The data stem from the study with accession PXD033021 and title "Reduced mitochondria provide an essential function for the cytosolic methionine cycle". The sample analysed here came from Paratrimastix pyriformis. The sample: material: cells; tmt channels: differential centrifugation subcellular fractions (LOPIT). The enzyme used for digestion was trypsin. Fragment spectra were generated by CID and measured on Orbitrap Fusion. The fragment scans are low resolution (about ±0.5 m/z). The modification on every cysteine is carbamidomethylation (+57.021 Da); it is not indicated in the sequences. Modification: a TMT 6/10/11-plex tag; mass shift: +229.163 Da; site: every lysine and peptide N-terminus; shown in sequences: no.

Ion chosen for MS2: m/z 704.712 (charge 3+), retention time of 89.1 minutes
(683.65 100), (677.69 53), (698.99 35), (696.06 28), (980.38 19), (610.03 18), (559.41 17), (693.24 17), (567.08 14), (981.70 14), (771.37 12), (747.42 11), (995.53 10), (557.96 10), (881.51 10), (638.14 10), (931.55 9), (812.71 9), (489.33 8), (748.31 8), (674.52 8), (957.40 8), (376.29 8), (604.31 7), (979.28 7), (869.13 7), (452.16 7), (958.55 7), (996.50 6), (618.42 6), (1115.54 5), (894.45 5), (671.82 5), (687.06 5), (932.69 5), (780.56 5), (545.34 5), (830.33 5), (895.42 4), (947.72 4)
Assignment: FQVYNVHTM[+15.9949]EELK (confidence 0.99)
Chemical formula: C90[13C]8H152N20[15N]2O27S | Bonds covered: 9 of 12 | Protein match: Ribosome biogenesis protein BRX1 (PAPYR_2940, A0ABQ8USL6) | Residues whose order the peaks leave open: F1-V3, Y4-N5
Fragment annotation:
(683.65 100) (b9(2+)), (677.69 53) (none), (698.99 35) (prec-18(3+)), (696.06 28) (none), (980.38 19) (b6), (610.03 18) (b8(2+)), (559.41 17) (b7(2+)), (693.24 17) (none), (567.08 14) (y7(2+)), (981.70 14) (none), (771.37 12) (none), (747.42 11) (y4), (995.53 10) (y6), (557.96 10) (y7-18(2+)), (881.51 10) (b5), (638.14 10) (none), (931.55 9) (none), (812.71 9) (b11(2+)), (489.33 8) (y2), (748.31 8) (none), (674.52 8) (b9-18(2+)), (957.40 8) (none), (376.29 8) (y1), (604.31 7) (b3), (979.28 7) (none), (869.13 7) (none), (452.16 7) (none), (958.55 7) (none), (996.50 6) (y6 13C), (618.42 6) (y3), (1115.54 5) (y7-17), (894.45 5) (y5), (671.82 5) (none), (687.06 5) (none), (932.69 5) (none), (780.56 5) (none), (545.34 5) (none), (830.33 5) (none), (895.42 4) (none), (947.72 4) (none)